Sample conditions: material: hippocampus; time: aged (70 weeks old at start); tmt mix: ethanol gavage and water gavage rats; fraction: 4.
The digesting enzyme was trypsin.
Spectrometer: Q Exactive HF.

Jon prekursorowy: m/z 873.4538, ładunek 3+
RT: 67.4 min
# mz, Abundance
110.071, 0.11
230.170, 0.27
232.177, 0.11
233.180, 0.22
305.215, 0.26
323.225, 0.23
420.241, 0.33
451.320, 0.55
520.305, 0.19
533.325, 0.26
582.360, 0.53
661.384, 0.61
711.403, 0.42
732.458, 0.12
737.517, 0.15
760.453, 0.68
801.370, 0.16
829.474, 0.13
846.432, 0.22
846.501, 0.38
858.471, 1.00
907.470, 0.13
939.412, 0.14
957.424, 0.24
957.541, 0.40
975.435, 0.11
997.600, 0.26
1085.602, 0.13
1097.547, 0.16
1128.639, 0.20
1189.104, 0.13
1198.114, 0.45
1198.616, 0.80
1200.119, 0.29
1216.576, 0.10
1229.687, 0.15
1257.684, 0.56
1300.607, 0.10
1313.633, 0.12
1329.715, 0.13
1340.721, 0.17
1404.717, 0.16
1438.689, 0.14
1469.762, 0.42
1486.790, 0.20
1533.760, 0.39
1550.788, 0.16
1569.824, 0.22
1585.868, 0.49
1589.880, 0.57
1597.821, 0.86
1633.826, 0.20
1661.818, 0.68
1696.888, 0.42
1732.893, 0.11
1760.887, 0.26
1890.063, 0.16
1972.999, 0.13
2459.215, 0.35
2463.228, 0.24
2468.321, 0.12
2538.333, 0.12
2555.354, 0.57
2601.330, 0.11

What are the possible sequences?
{"(tmtpro)-K(tmtpro)MEMEM(ox)EQVFEMK(tmtpro)": "98%"}

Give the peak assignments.
y1: 451.320
y2: 582.360
y3: 711.403
y4: 858.471
y5: 957.541
y6: 1085.602
b1: 737.517
b3: 997.600
b4: 1128.639
b5: 1257.684
b6: 1404.717
b7: 1533.760
b8: 1661.818
b9: 1760.887
b6-CH4SO: 1340.721
b7-CH4SO: 1469.762
b8-CH4SO: 1597.821
b9-CH4SO: 1696.888
b11-CH4SO: 1972.999
a5: 1229.687
a8: 1633.826
a9: 1732.893
intact tag: 305.215

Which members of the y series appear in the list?
y1, y2, y3, y4, y5 and y6.